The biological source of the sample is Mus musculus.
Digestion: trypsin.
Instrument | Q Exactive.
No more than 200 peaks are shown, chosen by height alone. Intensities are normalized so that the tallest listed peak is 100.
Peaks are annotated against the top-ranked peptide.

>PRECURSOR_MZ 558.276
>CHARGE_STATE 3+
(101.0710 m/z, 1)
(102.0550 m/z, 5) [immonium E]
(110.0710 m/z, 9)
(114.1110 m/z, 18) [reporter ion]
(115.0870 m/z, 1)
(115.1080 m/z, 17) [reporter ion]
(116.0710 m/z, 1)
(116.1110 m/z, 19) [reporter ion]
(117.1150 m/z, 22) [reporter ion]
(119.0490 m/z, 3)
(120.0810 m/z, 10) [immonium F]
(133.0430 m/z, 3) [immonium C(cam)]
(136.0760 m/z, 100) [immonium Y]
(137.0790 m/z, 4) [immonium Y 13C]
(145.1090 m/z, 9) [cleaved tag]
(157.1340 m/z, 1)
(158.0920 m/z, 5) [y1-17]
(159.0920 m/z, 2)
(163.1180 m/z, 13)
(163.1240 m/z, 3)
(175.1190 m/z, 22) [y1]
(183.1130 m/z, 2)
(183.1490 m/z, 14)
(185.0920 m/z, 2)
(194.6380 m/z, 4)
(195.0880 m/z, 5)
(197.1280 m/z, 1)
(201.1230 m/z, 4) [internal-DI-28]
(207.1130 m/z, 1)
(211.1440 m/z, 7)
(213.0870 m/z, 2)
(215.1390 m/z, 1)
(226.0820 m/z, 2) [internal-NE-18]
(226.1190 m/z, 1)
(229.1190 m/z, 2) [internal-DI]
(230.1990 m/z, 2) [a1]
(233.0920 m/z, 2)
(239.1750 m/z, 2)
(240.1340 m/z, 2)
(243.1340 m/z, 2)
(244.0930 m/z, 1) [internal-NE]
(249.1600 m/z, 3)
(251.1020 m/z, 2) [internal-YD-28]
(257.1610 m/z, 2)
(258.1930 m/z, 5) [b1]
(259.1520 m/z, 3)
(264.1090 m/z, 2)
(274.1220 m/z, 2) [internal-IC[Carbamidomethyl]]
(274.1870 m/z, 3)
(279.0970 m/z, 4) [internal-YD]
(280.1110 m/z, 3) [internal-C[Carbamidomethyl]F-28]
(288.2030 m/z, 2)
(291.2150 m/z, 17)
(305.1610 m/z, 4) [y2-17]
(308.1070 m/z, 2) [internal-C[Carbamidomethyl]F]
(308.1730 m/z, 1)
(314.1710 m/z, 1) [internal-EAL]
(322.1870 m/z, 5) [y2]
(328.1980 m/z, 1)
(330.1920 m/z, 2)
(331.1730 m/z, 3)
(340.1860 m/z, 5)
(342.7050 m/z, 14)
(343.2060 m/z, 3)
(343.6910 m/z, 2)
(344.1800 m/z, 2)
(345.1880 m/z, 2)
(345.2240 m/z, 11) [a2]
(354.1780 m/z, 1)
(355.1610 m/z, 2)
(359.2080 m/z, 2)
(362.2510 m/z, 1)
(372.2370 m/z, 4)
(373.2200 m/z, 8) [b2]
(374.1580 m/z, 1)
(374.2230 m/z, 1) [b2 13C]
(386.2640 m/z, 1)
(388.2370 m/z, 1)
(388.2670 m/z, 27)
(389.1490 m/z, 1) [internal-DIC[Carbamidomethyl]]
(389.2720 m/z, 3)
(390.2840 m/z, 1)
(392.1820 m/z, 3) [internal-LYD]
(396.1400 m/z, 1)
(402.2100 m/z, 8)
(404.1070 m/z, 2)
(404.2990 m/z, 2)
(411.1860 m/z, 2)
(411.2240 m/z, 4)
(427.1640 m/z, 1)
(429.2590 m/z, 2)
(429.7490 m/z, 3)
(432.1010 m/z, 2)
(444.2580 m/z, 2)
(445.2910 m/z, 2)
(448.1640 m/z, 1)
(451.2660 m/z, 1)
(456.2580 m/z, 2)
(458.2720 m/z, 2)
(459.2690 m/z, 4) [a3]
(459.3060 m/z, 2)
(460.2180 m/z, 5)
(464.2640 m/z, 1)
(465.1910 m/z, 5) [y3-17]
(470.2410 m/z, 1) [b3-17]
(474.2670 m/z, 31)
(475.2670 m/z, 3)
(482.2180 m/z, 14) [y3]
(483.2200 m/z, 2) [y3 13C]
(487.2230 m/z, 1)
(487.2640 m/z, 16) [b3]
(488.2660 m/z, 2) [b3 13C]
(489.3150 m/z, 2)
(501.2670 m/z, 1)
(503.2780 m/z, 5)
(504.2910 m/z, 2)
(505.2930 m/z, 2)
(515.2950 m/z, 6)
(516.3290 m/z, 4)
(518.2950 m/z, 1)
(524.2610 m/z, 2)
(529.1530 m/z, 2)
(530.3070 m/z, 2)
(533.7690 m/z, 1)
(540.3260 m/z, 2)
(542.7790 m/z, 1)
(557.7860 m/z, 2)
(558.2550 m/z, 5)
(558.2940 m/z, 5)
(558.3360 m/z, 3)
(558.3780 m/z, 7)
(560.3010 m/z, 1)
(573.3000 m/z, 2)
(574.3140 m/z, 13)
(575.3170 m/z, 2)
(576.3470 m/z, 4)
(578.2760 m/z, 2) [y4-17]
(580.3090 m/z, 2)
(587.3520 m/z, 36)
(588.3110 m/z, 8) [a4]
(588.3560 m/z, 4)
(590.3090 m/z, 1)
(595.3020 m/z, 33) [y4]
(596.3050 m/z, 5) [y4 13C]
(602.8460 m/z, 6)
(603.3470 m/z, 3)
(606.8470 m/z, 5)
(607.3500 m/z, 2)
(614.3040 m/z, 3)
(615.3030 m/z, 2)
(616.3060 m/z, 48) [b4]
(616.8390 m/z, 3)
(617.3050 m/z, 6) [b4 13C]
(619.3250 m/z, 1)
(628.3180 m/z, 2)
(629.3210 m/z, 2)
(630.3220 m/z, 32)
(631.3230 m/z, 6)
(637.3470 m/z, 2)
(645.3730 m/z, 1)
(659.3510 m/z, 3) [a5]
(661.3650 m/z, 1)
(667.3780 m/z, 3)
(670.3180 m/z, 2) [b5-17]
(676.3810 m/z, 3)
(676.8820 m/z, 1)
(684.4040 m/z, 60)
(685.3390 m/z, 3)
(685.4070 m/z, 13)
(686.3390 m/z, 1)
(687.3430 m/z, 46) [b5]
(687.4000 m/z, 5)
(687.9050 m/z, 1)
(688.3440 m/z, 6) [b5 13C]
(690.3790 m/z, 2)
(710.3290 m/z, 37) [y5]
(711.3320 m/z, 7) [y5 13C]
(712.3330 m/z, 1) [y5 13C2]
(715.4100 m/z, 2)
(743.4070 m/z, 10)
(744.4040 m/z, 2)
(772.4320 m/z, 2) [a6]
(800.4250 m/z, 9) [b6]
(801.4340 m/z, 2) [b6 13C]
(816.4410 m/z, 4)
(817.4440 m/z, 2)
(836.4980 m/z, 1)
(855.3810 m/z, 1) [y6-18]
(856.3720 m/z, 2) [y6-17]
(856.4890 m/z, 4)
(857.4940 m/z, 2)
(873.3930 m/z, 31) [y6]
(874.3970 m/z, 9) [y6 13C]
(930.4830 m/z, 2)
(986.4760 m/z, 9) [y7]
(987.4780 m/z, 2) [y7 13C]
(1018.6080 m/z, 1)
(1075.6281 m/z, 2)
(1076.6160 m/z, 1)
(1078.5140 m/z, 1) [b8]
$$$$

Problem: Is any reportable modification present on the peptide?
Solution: Yes. Present: an iTRAQ 4-plex tag on the N-terminus and carbamidomethylation on C10.

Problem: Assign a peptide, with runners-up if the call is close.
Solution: [iTRAQ4plex]-IDNEALYDIC[Carbamidomethyl]FR
Probability: 99%
Competing matches: none

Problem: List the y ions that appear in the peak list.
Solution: y1, y2, y3, y4, y5, y6 and y7.

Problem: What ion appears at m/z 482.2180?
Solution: The peak at m/z 482.2180 is y3: the last 3 residues (CFR), charge 1+.